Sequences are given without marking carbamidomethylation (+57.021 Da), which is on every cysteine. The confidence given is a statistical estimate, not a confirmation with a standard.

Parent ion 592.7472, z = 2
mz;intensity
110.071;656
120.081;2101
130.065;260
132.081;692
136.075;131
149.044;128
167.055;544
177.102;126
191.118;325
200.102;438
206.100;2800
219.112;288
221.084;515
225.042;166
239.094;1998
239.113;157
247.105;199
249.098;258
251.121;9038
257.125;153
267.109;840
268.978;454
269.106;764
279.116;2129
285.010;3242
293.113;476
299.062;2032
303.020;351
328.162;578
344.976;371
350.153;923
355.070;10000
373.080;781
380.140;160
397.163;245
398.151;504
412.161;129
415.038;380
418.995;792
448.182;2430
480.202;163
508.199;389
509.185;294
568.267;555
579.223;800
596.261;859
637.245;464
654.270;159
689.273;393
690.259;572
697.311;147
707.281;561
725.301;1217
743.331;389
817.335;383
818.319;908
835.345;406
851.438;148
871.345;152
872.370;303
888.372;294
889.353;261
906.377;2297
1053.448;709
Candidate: MFAQQMHEY - 99%
Formula: C52H73N13O15S2 | Monoisotopic mass: 1183.4791 Da | Error: +0.7 ppm | Explained intensity: 49% | Bond coverage: 6 of 8 | Neutral mass: 1183.480 Da | Termini: one end was not made by the enzyme | Residues whose order the peaks leave open: H7-Y9
Matched peaks:
110.071,H immonium
120.081,F immonium
136.075,Y immonium
191.118,FA-CO internal
200.102,AQ internal
219.112,FA internal
239.113,HE-CO internal
249.098,HE-H2O internal
251.121,a2
257.125,QQ internal
267.109,HE internal
269.106,MH internal
279.116,b2
293.113,y2-H2O
328.162,AQQ internal
350.153,b3
380.140,MHE-H2O internal
397.163,QMH internal
398.151,MHE internal
448.182,y3
579.223,y4
689.273,y5-H2O
690.259,y5-NH3
707.281,y5
817.335,y6-H2O
818.319,y6-NH3
835.345,y6
888.372,y7-H2O
889.353,y7-NH3
906.377,y7
1053.448,y8

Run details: Sample details: organism: Medusavirus; material: purified virus particles; extract: whole virion proteins, tryptic digest; genome: AP018495. Protein cleavage by trypsin. For these measurements the instrument was Q Exactive Plus.